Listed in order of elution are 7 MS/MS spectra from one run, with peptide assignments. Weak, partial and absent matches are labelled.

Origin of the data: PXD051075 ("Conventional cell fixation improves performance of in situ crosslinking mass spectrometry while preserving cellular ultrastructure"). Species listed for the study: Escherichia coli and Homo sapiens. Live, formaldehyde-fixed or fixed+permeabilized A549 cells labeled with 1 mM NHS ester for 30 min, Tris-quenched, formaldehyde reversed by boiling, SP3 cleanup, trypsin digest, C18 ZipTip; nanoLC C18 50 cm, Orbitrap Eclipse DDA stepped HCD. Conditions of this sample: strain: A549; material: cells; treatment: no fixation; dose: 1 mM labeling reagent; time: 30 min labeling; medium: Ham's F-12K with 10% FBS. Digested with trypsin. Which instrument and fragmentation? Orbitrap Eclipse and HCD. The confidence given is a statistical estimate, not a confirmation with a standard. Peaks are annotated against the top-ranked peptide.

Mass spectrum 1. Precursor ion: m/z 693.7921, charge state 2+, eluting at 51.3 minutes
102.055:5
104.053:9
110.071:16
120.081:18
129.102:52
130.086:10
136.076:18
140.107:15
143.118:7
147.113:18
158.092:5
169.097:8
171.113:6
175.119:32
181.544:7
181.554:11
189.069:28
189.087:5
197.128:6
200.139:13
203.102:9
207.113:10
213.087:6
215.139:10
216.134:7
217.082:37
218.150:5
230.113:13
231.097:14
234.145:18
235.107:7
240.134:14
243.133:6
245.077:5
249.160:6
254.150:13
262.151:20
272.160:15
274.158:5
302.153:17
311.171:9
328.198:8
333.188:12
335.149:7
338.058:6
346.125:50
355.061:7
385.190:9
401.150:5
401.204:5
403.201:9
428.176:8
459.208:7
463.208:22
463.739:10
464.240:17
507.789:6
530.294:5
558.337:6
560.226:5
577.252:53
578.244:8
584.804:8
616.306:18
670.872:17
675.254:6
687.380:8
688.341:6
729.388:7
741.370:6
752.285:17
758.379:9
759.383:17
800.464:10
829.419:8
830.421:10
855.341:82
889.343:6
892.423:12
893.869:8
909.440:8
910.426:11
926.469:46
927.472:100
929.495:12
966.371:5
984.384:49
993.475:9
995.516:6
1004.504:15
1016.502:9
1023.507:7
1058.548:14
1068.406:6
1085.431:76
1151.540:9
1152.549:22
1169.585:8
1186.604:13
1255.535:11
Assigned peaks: 175.119 = y1, 335.149 = y2, 463.208 = y3, 577.252 = y4, 855.341 = y6, 428.176 = y6^2+, 984.384 = y7, 1085.431 = y8, 1255.535 = y10, 189.069 = b2, 302.153 = b3, 403.201 = b4, 158.092 = y1-NH3, 560.226 = y4-NH3, 675.254 = y5-NH3, 966.371 = y7-H2O, 1068.406 = y8-NH3, 385.190 = b4-H2O, 274.158 = a3, 254.150 = internal-GIT-H2O, 272.160 = internal-GIT, 401.204 = internal-GITE, 102.055 = Imm-E, 104.053 = Imm-M, 136.076 = Imm-Y
Likeliest peptide: MGITEYN[Deamidated]NQC[Carbamidomethyl]R - good
Chemical formula: C55H87N17O21S2
Matched intensity: 34%
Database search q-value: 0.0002
Order not fixed by the main ion series: Y6-N7

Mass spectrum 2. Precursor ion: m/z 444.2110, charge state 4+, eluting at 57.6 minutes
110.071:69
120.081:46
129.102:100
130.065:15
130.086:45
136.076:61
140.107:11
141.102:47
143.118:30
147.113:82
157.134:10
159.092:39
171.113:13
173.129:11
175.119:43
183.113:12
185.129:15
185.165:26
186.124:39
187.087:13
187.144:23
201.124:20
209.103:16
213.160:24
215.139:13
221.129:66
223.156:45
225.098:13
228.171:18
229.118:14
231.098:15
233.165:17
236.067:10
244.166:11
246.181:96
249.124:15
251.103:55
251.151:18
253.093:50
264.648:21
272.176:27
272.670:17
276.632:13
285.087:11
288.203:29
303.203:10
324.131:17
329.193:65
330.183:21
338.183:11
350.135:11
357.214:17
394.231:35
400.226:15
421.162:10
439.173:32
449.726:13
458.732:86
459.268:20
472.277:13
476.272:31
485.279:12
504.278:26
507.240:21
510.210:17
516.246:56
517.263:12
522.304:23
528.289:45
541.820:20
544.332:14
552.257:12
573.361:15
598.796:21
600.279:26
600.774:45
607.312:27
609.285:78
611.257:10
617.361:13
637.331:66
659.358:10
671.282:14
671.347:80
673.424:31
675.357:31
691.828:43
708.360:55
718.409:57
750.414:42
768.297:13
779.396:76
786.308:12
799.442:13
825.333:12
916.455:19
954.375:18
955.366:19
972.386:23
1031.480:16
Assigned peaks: 175.119 = y1, 544.332 = y4, 272.670 = y4^2+, 659.358 = y5, 330.183 = y5^2+, 394.231 = y6^2+, 517.263 = y8^2+, 598.796 = y9^2+, 691.828 = y11^2+, 229.118 = b2, 201.124 = a2, 136.076 = Imm-Y
Likeliest peptide: IDYGEYMDKN[Deamidated]NVRR - good
Chemical formula: C75H116N22O26S
Matched intensity: 11%
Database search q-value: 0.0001
Order not fixed by the main ion series: I1-D2, G4-E5, M7-D8, N11-R13

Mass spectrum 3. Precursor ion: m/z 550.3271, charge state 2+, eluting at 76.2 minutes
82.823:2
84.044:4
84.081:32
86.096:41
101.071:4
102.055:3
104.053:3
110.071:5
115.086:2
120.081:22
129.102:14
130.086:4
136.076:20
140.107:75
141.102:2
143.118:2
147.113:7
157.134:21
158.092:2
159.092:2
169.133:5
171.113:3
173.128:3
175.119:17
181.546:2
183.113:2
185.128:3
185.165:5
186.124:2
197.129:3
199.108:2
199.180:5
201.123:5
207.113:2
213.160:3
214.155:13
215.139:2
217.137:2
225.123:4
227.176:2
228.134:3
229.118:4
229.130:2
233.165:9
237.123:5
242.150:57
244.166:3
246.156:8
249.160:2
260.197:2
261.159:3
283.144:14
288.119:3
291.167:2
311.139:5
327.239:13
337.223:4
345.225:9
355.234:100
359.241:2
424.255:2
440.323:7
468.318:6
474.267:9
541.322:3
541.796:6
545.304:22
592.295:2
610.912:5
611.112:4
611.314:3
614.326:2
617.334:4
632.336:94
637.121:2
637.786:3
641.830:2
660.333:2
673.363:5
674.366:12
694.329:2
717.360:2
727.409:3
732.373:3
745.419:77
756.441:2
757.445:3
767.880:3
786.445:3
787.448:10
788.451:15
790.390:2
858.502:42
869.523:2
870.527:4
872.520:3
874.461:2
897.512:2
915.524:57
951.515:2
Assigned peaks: 175.119 = y1, 246.156 = y2, 345.225 = y3, 474.267 = y4, 545.304 = y5, 632.336 = y6, 745.419 = y7, 858.502 = y8, 915.524 = y9, 242.150 = b2, 355.234 = b3, 468.318 = b4, 158.092 = y1-NH3, 229.130 = y2-NH3, 614.326 = y6-H2O, 727.409 = y7-H2O, 897.512 = y9-H2O, 225.123 = b2-NH3, 337.223 = b3-H2O, 157.134 = a1, 214.155 = a2, 327.239 = a3, 440.323 = a4, 541.322 = precursor-H2O^2+, 143.118 = internal-GL-CO, 171.113 = internal-GL, 173.128 = internal-LS-CO, 183.113 = internal-LS-H2O, 199.180 = internal-LL-CO, 201.123 = internal-LS, 227.176 = internal-LL, 229.118 = internal-EV, 288.119 = internal-SAE, 84.044 = Imm-E-H2O, 86.096 = Imm-L/I, 102.055 = Imm-E
Likeliest peptide: K[Propionyl]GLLSAEVAR - good
Chemical formula: C48H86N14O15
Matched intensity: 63%
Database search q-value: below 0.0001
Order not fixed by the main ion series: none

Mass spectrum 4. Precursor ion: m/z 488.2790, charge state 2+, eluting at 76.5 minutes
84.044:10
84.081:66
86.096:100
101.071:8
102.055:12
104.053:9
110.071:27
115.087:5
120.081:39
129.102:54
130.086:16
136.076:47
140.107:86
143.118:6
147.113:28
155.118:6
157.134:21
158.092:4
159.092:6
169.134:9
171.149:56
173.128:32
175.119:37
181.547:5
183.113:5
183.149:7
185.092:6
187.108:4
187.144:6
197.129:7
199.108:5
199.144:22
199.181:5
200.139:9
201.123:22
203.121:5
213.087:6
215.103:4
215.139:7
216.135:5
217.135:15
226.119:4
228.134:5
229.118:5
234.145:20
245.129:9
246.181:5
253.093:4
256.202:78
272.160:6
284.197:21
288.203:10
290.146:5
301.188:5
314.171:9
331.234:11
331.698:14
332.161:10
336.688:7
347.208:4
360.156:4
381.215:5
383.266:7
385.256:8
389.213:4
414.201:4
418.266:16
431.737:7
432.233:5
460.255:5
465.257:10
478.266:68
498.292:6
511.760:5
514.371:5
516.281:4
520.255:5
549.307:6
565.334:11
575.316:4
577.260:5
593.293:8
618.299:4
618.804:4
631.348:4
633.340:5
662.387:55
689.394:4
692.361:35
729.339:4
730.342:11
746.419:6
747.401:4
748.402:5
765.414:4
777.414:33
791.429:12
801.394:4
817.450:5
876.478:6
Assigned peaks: 147.113 = y1, 234.145 = y2, 381.215 = y3, 478.266 = y4, 593.293 = y5, 692.361 = y6, 791.429 = y7, 284.197 = b2, 383.266 = b3, 498.292 = b4, 129.102 = y1-H2O, 130.086 = y1-NH3, 216.135 = y2-H2O, 460.255 = y4-H2O, 157.134 = a1, 256.202 = a2, 314.171 = internal-VVD, 332.161 = internal-PFS, 360.156 = internal-DPF, 84.081 = Imm-K-NH3, 120.081 = Imm-F
Likeliest peptide: K[Propionyl]VVDPFSK - good
Chemical formula: C46H74N10O13
Matched intensity: 35%
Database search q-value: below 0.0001
Order not fixed by the main ion series: none

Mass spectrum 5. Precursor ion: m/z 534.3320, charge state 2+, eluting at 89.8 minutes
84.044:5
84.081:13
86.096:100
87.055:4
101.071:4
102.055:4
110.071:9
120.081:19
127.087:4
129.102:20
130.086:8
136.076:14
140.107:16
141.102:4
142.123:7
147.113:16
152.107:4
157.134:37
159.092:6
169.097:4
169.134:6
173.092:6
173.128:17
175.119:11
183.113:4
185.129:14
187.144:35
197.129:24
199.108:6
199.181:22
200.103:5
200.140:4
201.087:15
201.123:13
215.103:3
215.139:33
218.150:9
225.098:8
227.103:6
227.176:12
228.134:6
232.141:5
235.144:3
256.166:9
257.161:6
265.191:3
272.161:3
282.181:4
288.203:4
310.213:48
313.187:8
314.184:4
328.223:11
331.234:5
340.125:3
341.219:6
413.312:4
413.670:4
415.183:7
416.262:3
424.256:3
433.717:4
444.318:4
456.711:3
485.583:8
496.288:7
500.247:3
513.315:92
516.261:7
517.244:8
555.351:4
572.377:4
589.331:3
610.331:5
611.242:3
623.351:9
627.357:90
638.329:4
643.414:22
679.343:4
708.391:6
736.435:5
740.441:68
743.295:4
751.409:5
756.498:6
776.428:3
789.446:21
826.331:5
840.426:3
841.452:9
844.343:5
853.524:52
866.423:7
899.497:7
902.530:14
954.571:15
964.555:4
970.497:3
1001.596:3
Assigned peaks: 175.119 = y1, 232.141 = y2, 416.262 = y3, 513.315 = y4, 257.161 = y4^2+, 627.357 = y5, 314.184 = y5^2+, 740.441 = y6, 853.524 = y7, 954.571 = y8, 215.139 = b2, 328.223 = b3, 555.351 = b5, 496.288 = y4-NH3, 610.331 = y5-NH3, 197.129 = b2-H2O, 310.213 = b3-H2O, 187.144 = a2, 199.181 = internal-LL-CO, 200.140 = internal-LN-CO, 227.176 = internal-LL, 228.134 = internal-LN, 282.181 = internal-PK[Propionyl], 341.219 = internal-LLN, 86.096 = Imm-L/I, 87.055 = Imm-N
Likeliest peptide: LTLLNPK[Propionyl]GR - good
Chemical formula: C48H86N14O13
Matched intensity: 54%
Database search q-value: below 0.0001
Order not fixed by the main ion series: none

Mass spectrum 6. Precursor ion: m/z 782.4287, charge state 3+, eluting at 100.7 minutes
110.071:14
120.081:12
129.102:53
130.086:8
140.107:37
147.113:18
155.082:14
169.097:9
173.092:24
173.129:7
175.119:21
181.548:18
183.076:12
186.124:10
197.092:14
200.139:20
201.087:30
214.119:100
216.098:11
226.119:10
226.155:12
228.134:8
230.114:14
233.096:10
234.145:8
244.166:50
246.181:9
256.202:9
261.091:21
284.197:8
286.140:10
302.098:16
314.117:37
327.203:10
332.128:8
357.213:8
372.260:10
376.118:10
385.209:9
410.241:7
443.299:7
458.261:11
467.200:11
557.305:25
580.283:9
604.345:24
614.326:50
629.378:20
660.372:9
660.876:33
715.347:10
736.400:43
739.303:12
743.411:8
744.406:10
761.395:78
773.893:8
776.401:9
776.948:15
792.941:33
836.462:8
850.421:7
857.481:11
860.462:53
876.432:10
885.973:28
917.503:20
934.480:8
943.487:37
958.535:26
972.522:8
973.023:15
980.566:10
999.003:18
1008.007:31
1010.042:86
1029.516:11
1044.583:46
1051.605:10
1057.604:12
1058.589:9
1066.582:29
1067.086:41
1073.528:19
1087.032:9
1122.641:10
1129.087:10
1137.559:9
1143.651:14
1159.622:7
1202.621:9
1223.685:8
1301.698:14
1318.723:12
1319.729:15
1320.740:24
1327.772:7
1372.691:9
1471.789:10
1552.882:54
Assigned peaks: 175.119 = y1, 557.305 = y5, 614.326 = y6, 761.395 = y7, 860.462 = y8, 1044.583 = y9, 1143.651 = y10, 1327.772 = y11, 1552.882 = y13, 776.948 = y13^2+, 917.503 = y16^2+, 1010.042 = y18^2+, 1066.582 = y19^2+, 214.119 = b2, 327.203 = b3, 1202.621 = b11, 1301.698 = b12, 743.411 = b13^2+, 792.941 = b14^2+, 972.522 = y17-H2O^2+, 973.023 = y17-NH3^2+, 197.092 = b2-NH3, 857.481 = b15-H2O^2+, 186.124 = a2, 155.082 = internal-GP, 200.139 = internal-NI-CO, 226.119 = internal-PQ, 228.134 = internal-NI, 256.202 = internal-K[Propionyl]V-CO, 284.197 = internal-K[Propionyl]V, 286.140 = internal-GVE, 410.241 = internal-PQK[Propionyl], 110.071 = Imm-H, 120.081 = Imm-F, 1067.086 = y19^2+ 13C
Likeliest peptide: VNIGQGSHPQK[Propionyl]VK[Propionyl]VFGPGVER - good
Chemical formula: C105H169N31O30
Matched intensity: 46%
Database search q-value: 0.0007
Order not fixed by the main ion series: V1-N2, G4-Q5, G6-H8, P9-Q10, P17-E20

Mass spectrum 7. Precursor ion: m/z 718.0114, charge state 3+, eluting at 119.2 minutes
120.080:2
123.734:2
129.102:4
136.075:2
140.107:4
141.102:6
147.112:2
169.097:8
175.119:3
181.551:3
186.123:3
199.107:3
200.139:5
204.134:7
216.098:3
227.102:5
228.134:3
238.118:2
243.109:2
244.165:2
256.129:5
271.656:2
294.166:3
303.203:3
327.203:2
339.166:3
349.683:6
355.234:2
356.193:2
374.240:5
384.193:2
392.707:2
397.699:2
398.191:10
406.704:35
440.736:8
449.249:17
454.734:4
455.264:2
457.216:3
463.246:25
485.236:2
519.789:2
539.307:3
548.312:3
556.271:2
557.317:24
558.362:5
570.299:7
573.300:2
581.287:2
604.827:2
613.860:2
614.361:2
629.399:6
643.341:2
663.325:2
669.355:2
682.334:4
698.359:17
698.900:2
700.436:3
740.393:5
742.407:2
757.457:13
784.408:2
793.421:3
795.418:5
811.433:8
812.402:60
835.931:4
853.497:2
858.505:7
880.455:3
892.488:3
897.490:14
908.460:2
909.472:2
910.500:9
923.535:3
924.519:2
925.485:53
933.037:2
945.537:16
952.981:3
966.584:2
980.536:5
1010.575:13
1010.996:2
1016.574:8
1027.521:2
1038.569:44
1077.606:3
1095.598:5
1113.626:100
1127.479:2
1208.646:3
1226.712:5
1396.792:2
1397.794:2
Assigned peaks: no assignments
Likeliest peptide: not identified